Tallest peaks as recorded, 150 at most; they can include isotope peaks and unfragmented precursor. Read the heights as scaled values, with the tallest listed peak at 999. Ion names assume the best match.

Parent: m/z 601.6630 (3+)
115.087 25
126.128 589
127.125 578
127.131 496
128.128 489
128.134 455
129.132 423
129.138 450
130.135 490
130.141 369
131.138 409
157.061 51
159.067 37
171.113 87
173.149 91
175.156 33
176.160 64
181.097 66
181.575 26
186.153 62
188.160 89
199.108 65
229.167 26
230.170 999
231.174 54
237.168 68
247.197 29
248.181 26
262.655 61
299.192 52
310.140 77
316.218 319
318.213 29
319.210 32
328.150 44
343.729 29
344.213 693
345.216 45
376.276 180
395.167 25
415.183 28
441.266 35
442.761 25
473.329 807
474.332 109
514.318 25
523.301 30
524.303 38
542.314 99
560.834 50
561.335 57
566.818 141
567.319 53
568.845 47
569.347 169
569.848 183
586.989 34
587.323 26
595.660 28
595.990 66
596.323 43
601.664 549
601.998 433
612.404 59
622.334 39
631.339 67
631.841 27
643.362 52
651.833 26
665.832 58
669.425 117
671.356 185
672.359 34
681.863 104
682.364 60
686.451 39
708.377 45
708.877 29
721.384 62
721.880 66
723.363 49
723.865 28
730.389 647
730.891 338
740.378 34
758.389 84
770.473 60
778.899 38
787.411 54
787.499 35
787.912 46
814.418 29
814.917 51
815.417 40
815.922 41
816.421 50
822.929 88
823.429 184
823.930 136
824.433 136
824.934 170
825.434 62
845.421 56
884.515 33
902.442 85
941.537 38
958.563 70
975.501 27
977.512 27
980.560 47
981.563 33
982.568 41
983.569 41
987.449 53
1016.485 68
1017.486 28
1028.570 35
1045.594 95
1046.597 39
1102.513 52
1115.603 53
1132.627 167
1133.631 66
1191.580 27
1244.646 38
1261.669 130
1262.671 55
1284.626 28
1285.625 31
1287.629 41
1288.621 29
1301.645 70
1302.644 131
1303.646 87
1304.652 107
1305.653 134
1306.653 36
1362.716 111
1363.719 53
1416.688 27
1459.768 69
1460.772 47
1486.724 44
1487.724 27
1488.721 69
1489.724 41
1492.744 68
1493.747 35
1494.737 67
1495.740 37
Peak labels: 126.128 reporter | 127.125 reporter | 127.131 reporter | 128.128 reporter | 128.134 reporter | 129.132 reporter | 129.138 reporter | 130.135 reporter | 130.141 reporter | 131.138 reporter | 171.113 internal PT-CO | 181.097 internal PT-H2O | 199.108 internal PT | 230.170 intact tag | 231.174 intact tag isotope | 237.168 y(2)++ | 310.140 internal PTE-H2O | 316.218 a(1) | 328.150 internal PTE | 343.729 y(4)++ | 344.213 b(1) | 345.216 b(1) isotope | 376.276 y(1) | 415.183 internal PTES | 441.266 b(2) | 442.761 y(6)-NH3++ | 473.329 y(2) | 474.332 y(2) isotope | 514.318 a(3) | 523.301 y(8)++ | 524.303 b(3)-H2O | 542.314 b(3) | 566.818 y(9)++ | 567.319 y(9)++ isotope | 595.660 p-H2O+++ | 595.990 p-NH3+++ | 596.323 p-NH3+++ isotope | 601.664 p+++ | 601.998 p+++ isotope | 612.404 y(3)-NH3 | 622.334 y(10)-H2O++ | 631.339 y(10)++ | 631.841 y(10)++ isotope | 643.362 a(4) | 665.832 b(11)++ | 669.425 y(4)-NH3 | 671.356 b(4) | 672.359 b(4) isotope | 681.863 y(11)++ | 682.364 y(11)++ isotope | 686.451 y(4) | 721.384 y(12)-H2O++ | 721.880 y(12)-NH3++ | 730.389 y(12)++ | 730.891 y(12)++ isotope | 740.378 b(5)-H2O | 758.389 b(5) | 770.473 y(5)-NH3 | 787.499 y(5) | 845.421 b(6) | 884.515 y(6)-NH3 | 902.442 b(7) | 941.537 y(7)-NH3 | 958.563 y(7) | 1016.485 b(8) | 1017.486 b(8) isotope | 1028.570 y(8)-NH3 | 1045.594 y(8) | 1046.597 y(8) isotope | 1115.603 y(9)-NH3 | 1132.627 y(9) | 1133.631 y(9) isotope | 1244.646 y(10)-NH3 | 1261.669 y(10) | 1262.671 y(10) isotope | 1362.716 y(11) | 1363.719 y(11) isotope | 1459.768 y(12) | 1460.772 y(12) isotope
First choice: [TMT6plex]-NPTESSGNTGRPK[TMT6plex] 99%
Elemental formula: C69[13C]8H129N21[15N]2O26
Measured neutral mass: 1801.967 Da
Order taken from the database: G10-R11

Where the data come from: Taxon: Mus musculus. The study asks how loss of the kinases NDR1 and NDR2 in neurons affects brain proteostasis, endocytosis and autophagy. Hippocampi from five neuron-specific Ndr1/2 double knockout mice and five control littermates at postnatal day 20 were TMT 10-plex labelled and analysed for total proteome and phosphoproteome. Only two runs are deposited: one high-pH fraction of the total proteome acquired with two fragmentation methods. Conditions of this sample: strain: C57BL/6J background; material: hippocampus; time: postnatal day 20; extract: total proteome (phospho-enrichment flow-through), high-pH reversed-phase fraction; tmt mix: 5 control and 5 Ndr1/2 double knockout hippocampi; fraction: high-pH fraction 4. Proteins were proteolysed with trypsin. Acquisition: HCD on Orbitrap Eclipse.